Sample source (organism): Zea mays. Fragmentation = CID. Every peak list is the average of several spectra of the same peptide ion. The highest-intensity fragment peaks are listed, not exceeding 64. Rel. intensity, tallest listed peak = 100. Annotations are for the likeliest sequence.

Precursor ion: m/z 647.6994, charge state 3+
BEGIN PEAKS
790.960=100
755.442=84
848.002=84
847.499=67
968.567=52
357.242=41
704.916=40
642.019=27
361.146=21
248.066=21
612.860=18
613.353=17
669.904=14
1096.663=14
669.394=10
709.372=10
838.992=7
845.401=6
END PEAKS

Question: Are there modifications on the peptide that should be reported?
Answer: Yes, modified as follows: carbamidomethylation on C2.

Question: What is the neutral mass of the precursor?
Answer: Multiplying (m/z − 1.00728) by 3 gives a neutral mass of 1940.076 Da.

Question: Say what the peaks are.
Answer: 248.066 b2; 357.242 y3; 361.146 b3; 612.860 y11++; 613.353 y11++ isotope; 642.019 parent-NH3+++; 669.394 y12++; 669.904 y12++ isotope; 704.916 y13++; 755.442 y14++; 790.960 y15++; 838.992 y16-NH3++; 845.401 b8; 847.499 y16++; 848.002 y16++ isotope; 968.567 y9; 1096.663 y10

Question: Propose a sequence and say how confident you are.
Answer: SC(cam)LATALQKPLNSSIPLK [99%]

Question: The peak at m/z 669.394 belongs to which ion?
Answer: Identity of m/z 669.394: y12++ - the last 12 residues (LQKPLNSSIPLK), charge 2+.

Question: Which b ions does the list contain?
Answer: b2, b3 and b8.

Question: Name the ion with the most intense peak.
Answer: That peak, m/z 790.960, is y15++: the last 15 residues (ATALQKPLNSSIPLK), charge 2+.

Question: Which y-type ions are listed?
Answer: y3, y9, y10, y11, y12, y13, y14, y15 and y16.